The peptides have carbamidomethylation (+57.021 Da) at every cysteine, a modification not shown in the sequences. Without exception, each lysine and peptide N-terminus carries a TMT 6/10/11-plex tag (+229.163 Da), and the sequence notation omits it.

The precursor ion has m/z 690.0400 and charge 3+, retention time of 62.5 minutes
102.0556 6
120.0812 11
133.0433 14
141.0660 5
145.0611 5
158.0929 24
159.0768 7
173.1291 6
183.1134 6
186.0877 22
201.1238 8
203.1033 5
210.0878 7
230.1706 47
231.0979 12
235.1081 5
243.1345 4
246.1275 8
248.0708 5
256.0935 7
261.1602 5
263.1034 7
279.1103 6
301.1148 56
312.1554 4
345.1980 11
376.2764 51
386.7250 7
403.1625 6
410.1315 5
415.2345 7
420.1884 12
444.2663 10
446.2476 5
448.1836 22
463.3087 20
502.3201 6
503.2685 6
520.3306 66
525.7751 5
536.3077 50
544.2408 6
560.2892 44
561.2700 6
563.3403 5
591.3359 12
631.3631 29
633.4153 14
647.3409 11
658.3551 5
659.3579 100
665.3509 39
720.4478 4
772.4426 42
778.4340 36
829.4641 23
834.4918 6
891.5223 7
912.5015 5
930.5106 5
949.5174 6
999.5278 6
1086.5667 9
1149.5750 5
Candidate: DTGGVLGTSCILECK
Probability correct: 0.90
Elemental formula: C81[13C]8H152N20[15N]2O29S2
Calculated monoisotopic mass: 2067.0746 Da
Error: +11.4 ppm
Intensity explained: 56%
Bond coverage: 13 of 14
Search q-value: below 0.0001
Protein: Titin (Ttn, A2ASS6)
Protein positions: 6696-6710
Neutral mass: 2067.098 Da
Order not fixed by the main ion series: S9-C10
Annotated peaks: 102.0556 [E immonium]; 133.0433 [C(cam) immonium]; 141.0660 [int TG-H2O]; 159.0768 [int TG]; 230.1706 [whole tag]; 243.1345 [int LE]; 248.0708 [int SC]; 345.1980 [b(1)]; 376.2764 [y(1)]; 403.1625 [int LEC]; 446.2476 [b(2)]; 503.2685 [b(3)]; 536.3077 [y(2)]; 560.2892 [b(4)]; 631.3631 [a(5)]; 647.3409 [y(3)-H2O]; 659.3579 [b(5)]; 665.3509 [y(3)]; 772.4426 [b(6)]; 778.4340 [y(4)]; 829.4641 [b(7)]; 891.5223 [y(5)]; 912.5015 [b(8)-H2O]; 930.5106 [b(8)]; 999.5278 [b(9)-H2O]

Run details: Organism(s): Mus musculus. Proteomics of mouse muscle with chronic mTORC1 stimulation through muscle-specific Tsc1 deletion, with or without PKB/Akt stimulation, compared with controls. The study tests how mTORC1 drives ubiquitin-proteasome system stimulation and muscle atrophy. The peptides come from proteins digested with trypsin. Instrument = Q Exactive HF.